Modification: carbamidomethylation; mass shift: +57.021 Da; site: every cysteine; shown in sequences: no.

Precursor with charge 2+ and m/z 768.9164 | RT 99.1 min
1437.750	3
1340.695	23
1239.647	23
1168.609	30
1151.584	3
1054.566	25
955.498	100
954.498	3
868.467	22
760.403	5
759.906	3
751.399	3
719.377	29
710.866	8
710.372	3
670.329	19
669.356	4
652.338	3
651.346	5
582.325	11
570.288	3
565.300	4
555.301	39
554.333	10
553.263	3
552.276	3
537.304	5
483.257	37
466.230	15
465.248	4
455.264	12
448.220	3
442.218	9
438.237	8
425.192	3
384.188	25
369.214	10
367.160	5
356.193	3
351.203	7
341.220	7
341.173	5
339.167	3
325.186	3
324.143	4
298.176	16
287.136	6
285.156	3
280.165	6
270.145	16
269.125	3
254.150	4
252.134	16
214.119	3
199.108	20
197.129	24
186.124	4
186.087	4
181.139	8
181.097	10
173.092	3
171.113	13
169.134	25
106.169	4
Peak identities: 181.139 y1; 341.173 y2; 442.218 y3; 555.301 y4; 670.329 y5; 868.467 y7; 955.498 y8; 1054.566 y9; 1168.609 y10; 1239.647 y11; 1340.695 y12; 1437.750 y13; 719.377 y13^2; 197.129 b2; 298.176 b3; 369.214 b4; 483.257 b5; 582.325 b6; 669.356 b7; 324.143 y2-NH3; 425.192 y3-NH3; 1151.584 y10-NH3; 710.372 y13-H2O^2; 710.866 y13-NH3^2; 280.165 b3-H2O; 351.203 b4-H2O; 465.248 b5-H2O; 466.230 b5-NH3; 565.300 b6-NH3; 651.346 b7-H2O; 751.399 b8-NH3; 169.134 a2; 341.220 a4; 455.264 a5; 554.333 a6; 759.906 precursor-H2O^2; 760.403 precursor-NH3^2; 171.113 internal PT-CO; 173.092 internal TA; 181.097 internal PT-H2O; 186.087 internal AN; 186.124 internal NV-CO; 199.108 internal PT; 214.119 internal NV; 252.134 internal PTA-H2O; 269.125 internal TAN-H2O; 270.145 internal PTA; 285.156 internal ANV; 287.136 internal TAN; 384.188 internal PTAN; 570.288 internal PTANVS
What it could be:
* VPTANVSVVDLTCR(+6.02) | 90%
Precursor mass error: +7.1 ppm
Cleavages seen: 12 of 13
Source protein: Glyceraldehyde-3-phosphate dehydrogenase (GAPDH, P04406)
Neutral mass: 1535.818 Da
Stretches of unproven order: none

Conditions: The sample was obtained from Homo sapiens. Sample details: strain: SNU-5; material: cells; health: stomach cancer; fraction: fraction 7. Peptides were generated by digestion with trypsin. Setup: Q Exactive, HCD.